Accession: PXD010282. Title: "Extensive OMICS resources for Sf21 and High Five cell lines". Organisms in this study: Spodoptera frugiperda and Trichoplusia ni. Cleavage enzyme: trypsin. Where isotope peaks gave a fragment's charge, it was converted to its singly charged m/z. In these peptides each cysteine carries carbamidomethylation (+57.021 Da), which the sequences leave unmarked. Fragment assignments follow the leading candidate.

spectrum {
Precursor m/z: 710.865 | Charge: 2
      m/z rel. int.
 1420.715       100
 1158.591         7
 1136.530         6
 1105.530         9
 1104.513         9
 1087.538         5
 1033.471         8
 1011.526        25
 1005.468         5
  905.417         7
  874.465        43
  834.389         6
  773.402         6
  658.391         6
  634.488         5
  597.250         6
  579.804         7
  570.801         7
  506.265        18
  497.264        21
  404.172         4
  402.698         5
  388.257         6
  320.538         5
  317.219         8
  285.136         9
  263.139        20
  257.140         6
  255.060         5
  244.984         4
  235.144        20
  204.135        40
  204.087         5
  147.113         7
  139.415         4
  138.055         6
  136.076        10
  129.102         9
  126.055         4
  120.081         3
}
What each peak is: 147.113 y1 | 204.135 y2 | 317.219 y3 | 388.257 y4 | 658.391 y7 | 874.465 y9 | 1011.526 y10 | 506.265 y10++ | 1158.591 y11 | 579.804 y11++ | 263.139 b2 | 834.389 b7 | 905.417 b8 | 1033.471 b9 | 1104.513 b10 | 129.102 y1-H2O | 497.264 y10-H2O++ | 570.801 y11-H2O++ | 235.144 a2 | 257.140 internal-FH-CO | 285.136 internal-FH | 120.081 imm(F) | 136.076 imm(Y)
Top hit: VYFHTDAAQALGK
ID confidence: almost certain
Monoisotopic mass: 1419.7147 Da | Cleavages seen: 10 of 12 | Neutral mass: 1419.715 Da | Residues the ladder does not order: V1-Y2, T5-D6